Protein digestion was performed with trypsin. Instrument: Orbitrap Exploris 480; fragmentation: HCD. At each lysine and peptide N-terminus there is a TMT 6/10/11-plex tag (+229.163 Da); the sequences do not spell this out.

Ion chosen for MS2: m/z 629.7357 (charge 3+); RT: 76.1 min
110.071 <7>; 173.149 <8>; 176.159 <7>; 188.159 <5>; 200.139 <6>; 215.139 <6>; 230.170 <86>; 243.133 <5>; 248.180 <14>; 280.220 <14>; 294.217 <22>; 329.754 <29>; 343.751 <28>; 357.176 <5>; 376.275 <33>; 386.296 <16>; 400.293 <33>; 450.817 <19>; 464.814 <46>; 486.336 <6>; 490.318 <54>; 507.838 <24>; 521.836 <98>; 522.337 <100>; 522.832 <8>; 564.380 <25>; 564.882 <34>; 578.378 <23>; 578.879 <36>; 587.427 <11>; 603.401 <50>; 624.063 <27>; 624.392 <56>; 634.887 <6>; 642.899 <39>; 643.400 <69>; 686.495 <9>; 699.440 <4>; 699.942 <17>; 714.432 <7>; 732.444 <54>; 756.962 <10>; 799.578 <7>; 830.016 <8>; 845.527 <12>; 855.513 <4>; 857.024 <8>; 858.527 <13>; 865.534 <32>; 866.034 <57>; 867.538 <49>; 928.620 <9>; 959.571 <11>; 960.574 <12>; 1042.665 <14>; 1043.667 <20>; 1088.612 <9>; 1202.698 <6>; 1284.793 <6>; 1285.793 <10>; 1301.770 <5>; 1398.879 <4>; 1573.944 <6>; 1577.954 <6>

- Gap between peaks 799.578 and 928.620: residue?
  A difference of 129.042 is observed; it matches glutamate (E), residue mass 129.043.

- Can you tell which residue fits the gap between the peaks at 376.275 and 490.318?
  The step is 114.043; asparagine (N) has residue mass 114.043 and matches it.

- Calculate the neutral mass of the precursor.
  With 1.00728 as the proton mass, (m/z − 1.00728) × 3 = 1886.185 Da.

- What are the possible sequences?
  1. KVLENIELNK (confidence 99%)

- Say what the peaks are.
  215.14 = internal-LE-CO; 230.17 = intact tag; 243.13 = internal-LE; 294.22 = b1 2+; 343.75 = b2 2+; 357.18 = internal-LEN; 376.28 = y1; 400.29 = b3 2+; 464.81 = b4 2+; 490.32 = y2; 521.84 = b5 2+; 522.34 = b5 2+ M+1; 578.38 = b6 2+; 587.43 = b1; 603.40 = y3; 624.06 = p-NH3 3+; 642.90 = b7 2+; 686.50 = b2; 699.44 = b8 2+; 714.43 = y4-H2O; 732.44 = y4; 799.58 = b3; 845.53 = y5; 928.62 = b4; 959.57 = y6; 960.57 = y6 M+1; 1042.67 = b5; 1088.61 = y7; 1284.79 = b7; 1285.79 = b7 M+1